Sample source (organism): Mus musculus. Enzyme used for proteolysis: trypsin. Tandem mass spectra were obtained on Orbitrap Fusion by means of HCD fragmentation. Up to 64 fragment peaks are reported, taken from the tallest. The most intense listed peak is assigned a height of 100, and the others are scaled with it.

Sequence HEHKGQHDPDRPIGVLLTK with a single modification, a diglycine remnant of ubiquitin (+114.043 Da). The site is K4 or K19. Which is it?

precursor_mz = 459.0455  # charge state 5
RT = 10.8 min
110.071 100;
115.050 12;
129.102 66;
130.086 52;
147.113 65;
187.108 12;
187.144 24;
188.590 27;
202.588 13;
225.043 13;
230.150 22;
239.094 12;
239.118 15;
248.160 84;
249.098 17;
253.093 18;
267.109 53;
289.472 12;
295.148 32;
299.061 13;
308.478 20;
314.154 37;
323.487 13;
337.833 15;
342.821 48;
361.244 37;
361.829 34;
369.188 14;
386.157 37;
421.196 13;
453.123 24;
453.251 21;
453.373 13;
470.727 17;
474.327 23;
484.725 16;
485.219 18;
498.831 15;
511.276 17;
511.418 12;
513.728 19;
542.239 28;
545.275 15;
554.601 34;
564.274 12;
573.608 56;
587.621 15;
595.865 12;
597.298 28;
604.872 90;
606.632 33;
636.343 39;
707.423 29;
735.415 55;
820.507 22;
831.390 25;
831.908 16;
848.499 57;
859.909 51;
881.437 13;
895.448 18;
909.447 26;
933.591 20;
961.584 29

HEHK(+114.04)GQHDPDRPIGVLLTK, with K4 as the site. Checked against y1 at 147.113, y2 at 248.160 and y11++ at 604.872: K4 fits, no fit for K19.

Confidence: 0.99
Peak labels:
imm. H	110.071
y1-H2O	129.102
y1-NH3	130.086
y1	147.113
b3++	202.588
y2-H2O	230.150
y2	248.160
b2-H2O	249.098
HD internal	253.093
b2	267.109
b7+++	323.487
y3	361.244
b8+++	361.829
PDR internal	369.188
b3-H2O	386.157
y4	474.327
b7++	484.725
y9++	498.831
b8++	542.239
b13+++	554.601
b14+++	573.608
y11-H2O++	595.865
y11++	604.872
b15+++	606.632
PDRPIG internal	636.343
b6	831.390
b14++	859.909
b15++	909.447